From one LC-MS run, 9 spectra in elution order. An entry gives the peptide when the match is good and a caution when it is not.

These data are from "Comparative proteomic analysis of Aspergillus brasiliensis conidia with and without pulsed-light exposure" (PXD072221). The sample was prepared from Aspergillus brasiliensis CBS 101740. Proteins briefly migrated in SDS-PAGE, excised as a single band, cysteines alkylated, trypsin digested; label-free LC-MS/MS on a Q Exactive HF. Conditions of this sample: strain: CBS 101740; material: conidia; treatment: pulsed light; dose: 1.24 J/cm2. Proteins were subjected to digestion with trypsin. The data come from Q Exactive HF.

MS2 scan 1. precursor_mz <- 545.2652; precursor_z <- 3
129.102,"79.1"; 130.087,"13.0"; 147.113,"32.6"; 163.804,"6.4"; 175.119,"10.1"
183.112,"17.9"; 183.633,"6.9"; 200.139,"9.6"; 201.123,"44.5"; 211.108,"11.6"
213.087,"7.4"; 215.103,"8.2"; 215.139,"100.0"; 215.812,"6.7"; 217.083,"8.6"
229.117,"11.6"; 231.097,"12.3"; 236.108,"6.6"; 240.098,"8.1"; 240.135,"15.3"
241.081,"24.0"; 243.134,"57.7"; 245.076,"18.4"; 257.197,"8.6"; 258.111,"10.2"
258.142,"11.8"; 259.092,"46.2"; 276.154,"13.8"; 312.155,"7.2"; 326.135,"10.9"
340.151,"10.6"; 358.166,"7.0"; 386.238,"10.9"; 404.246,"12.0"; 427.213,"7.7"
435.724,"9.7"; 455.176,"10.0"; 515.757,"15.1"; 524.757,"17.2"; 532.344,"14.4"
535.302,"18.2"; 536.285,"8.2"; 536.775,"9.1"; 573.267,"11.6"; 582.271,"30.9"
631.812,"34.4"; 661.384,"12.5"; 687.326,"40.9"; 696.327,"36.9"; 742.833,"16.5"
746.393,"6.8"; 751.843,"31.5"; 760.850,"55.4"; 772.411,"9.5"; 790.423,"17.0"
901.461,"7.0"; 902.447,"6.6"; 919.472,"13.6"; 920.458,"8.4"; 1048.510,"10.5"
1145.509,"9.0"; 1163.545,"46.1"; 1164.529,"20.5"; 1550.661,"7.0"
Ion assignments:
129.10,y1-H2O
130.09,y1-NH3
147.11,y1
201.12,internal-EV-CO
211.11,internal-EV-H2O
215.10,internal-VD
215.14,a2
229.12,internal-EV
231.10,internal-EE-CO
241.08,internal-EE-H2O
243.13,b2
245.08,internal-DE
257.20,internal-KK
258.14,y2-H2O
259.09,internal-EE
276.15,y2
386.24,y3-H2O
404.25,y3
515.76,y8-H2O++
524.76,y8++
532.34,y4
573.27,y9-H2O++
582.27,y9++
631.81,y10++
661.38,y5
687.33,y11-H2O++
696.33,y11++
751.84,y12-H2O++
760.85,y12++
772.41,y6-H2O
790.42,y6
901.46,y7-H2O
902.45,y7-NH3
919.47,y7
1048.51,y8
1163.55,y9
Putative IDs:
#1 IEEVDEEEEKKEK	very strong
Matched intensity: 77%
Order not shown by the fragments: none

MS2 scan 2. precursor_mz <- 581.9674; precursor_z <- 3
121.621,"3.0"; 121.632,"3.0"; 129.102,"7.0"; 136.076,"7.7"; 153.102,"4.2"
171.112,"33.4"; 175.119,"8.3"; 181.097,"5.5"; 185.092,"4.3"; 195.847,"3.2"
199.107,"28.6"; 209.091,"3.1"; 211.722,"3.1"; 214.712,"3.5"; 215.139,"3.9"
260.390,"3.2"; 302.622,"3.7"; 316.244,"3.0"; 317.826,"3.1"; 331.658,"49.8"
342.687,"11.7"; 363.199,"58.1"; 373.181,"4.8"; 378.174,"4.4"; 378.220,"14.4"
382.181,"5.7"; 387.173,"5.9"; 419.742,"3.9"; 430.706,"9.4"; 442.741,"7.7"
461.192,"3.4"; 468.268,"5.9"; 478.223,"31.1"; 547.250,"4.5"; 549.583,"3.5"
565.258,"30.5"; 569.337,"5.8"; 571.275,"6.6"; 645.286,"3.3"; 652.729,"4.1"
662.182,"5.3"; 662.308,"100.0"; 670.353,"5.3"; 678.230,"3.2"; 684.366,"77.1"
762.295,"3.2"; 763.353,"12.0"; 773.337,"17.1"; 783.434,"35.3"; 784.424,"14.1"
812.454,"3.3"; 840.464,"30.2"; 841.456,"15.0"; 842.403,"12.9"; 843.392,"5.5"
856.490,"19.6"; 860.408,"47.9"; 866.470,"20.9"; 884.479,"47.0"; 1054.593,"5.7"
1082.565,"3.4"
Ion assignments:
153.10,b2-H2O
171.11,b2
175.12,y1
181.10,internal-TP-H2O
185.09,internal-PS
199.11,internal-TP
331.66,y6++
342.69,b6++
363.20,y3
373.18,y7-H2O++
382.18,y7++
430.71,y8++
442.74,b8++
461.19,y4-NH3
478.22,y4
547.25,y5-H2O
565.26,y5
569.34,b5
645.29,y6-NH3
662.31,y6
684.37,b6
763.35,y7
783.43,b7
842.40,y8-H2O
843.39,y8-NH3
856.49,a8
860.41,y8
866.47,b8-H2O
884.48,b8
Putative IDs:
#1 IGRIEDVTPTPSDSTR	very strong
Matched intensity: 77%
Order not shown by the fragments: I1-G2, R3-E5, S14-T15

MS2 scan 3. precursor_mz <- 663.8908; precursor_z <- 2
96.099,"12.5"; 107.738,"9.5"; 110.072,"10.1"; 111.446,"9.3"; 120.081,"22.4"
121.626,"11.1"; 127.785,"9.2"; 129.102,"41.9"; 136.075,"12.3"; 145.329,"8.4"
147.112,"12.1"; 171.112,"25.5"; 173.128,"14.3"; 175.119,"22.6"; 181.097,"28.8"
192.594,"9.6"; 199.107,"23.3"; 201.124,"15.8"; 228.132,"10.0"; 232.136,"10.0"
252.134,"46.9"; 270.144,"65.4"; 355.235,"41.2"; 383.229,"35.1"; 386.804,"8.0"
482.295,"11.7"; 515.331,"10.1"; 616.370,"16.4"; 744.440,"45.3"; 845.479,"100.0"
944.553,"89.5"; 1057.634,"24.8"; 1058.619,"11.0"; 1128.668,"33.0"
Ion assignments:
171.11,a2
173.13,internal-VT-CO
175.12,y1
181.10,b2-H2O
199.11,b2
201.12,internal-VT
232.14,y2
252.13,b3-H2O
270.14,b3
355.24,a4
383.23,b4
482.30,b5
515.33,y5
616.37,y6
744.44,y8
845.48,y9
944.55,y10
1057.63,y11
1128.67,y12
Putative IDs:
#1 PTAIVTGATGILGR	very strong
Matched intensity: 77%
Order not shown by the fragments: P1-T2, G7-A8, G10-L12

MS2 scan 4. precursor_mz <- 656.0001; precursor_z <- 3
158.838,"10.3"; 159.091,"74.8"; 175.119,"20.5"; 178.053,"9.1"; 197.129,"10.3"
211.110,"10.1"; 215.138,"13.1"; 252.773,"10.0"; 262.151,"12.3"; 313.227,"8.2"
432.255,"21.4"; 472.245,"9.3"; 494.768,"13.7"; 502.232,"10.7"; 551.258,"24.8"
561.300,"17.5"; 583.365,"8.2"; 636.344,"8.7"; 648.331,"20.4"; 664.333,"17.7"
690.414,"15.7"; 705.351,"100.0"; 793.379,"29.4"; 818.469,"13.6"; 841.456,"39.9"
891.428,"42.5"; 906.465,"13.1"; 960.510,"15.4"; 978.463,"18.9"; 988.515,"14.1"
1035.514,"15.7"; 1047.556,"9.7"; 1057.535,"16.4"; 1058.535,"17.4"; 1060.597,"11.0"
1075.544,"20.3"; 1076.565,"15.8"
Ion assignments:
159.09,imm. W
175.12,y1
262.15,y2
432.26,y4
494.77,b9++
561.30,y5
583.37,b5
648.33,y6
705.35,y7
841.46,b8
891.43,y8
978.46,y9
988.52,b9
1047.56,a10
1057.54,b10-H2O
1058.54,b10-NH3
1075.54,b10
Putative IDs:
#1 ALRLESGNFSWGSEGISR	very strong
Matched intensity: 63%
Order not shown by the fragments: A1-E5, S6-N8, G15-I16
Looks chimeric with: HGVQELEIELQSQLSKK [z=3] - b5 551.26, y6 690.41, b7 793.38, y7 818.47, b8 906.47, b9 1035.51, y9 1060.60

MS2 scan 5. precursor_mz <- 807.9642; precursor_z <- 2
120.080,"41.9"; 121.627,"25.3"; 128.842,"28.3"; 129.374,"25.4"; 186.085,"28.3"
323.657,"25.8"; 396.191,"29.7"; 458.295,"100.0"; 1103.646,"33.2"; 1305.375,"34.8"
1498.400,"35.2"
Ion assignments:
120.08,imm. F
186.09,internal-GQ
458.30,y4
1103.65,y10
Putative IDs:
#1 VNGQIFLSGQIPLTK	weak

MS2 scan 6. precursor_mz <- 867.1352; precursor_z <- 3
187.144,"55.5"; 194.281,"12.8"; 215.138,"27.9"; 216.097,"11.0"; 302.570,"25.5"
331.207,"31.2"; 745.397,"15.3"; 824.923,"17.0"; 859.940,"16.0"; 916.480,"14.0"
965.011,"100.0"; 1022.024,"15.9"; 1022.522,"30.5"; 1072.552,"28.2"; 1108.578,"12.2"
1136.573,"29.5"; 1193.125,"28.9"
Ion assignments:
187.14,a2
215.14,b2
216.10,internal-TN
331.21,y3
745.40,y14++
859.94,y17++
916.48,y18++
965.01,y19++
1022.02,y20++
1022.52,y20++ isotope
1072.55,y21++
1136.57,y23++
1193.13,y24++
Putative IDs:
#1 TILGATNPLASAPGTIRGDYAIDVGR	strong
Matched intensity: 86%
Order not shown by the fragments: T1-I2, G4-A5, A10-A12, P13-D23, V24-R26

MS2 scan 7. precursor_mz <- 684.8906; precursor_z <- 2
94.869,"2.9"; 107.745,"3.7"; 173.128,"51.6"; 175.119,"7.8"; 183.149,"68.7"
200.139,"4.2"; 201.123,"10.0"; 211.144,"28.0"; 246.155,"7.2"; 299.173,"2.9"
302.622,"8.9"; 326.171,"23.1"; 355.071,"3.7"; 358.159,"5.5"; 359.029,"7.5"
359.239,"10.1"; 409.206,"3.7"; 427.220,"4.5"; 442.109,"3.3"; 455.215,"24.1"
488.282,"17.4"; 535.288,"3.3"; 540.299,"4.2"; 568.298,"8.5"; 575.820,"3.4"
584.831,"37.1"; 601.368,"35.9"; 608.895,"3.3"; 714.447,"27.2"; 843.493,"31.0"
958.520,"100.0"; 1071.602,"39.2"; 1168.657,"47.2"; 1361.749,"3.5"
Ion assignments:
173.13,a2
175.12,y1
183.15,internal-IP-CO
201.12,b2
211.14,internal-IP
246.16,y2
326.17,internal-PLD
358.16,internal-LDE
359.24,y3
455.22,internal-PLDE
488.28,y4
568.30,internal-PLDEI
584.83,y10++
601.37,y5
714.45,y6
843.49,y7
958.52,y8
1071.60,y9
1168.66,y10
Putative IDs:
#1 SIPLDEIIEIAR	very strong
Matched intensity: 90%
Order not shown by the fragments: S1-I2

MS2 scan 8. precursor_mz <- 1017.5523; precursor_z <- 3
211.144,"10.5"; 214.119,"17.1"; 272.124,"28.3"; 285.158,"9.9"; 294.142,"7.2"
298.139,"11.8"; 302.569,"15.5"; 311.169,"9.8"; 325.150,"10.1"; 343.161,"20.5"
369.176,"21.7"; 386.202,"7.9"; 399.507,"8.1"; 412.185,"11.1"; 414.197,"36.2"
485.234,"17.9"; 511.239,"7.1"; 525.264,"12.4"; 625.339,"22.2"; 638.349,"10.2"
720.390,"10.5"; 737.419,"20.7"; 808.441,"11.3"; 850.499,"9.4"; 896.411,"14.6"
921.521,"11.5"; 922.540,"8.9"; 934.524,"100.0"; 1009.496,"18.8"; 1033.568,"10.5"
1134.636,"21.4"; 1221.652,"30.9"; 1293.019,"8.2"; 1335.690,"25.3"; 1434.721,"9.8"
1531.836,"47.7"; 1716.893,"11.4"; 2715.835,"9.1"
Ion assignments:
211.14,internal-PI
214.12,b3
272.12,internal-AAE
298.14,internal-APE
311.17,internal-NPV
325.15,b4-H2O
343.16,b4
369.18,internal-EAAP
386.20,a5
412.19,internal-PEAN
414.20,b5
485.23,b6
525.26,internal-PEANI
638.35,internal-PEANIL
896.41,b10
934.52,y8
1009.50,b11
1134.64,y10
1221.65,b13
1531.84,y14
Putative IDs:
#1 AAAEAAPEANILVIANPVNSTVPIVSEVYK	strong
Matched intensity: 68%
Order not shown by the fragments: P7-N10, L12-V13, I14-N16, P17-S20, T21-V22, P23-K30

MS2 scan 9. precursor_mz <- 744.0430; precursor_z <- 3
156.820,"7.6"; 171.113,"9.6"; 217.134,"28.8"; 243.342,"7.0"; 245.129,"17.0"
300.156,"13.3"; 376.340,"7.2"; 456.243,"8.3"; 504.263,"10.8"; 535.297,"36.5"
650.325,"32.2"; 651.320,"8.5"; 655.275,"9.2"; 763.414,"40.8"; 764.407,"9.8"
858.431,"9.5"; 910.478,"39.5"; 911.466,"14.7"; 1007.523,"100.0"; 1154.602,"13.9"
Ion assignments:
171.11,b2
217.13,internal-FP-CO
245.13,internal-FP
300.16,b3
504.26,y8++
535.30,y4
650.33,y5
763.41,y6
858.43,b9
910.48,y7
1007.52,y8
1154.60,y9
Putative IDs:
#1 LGEVAVSSDAFFPFIDNVFR	strong
Matched intensity: 83%
Order not shown by the fragments: L1-G2, V4-D9, A10-F11, N17-R20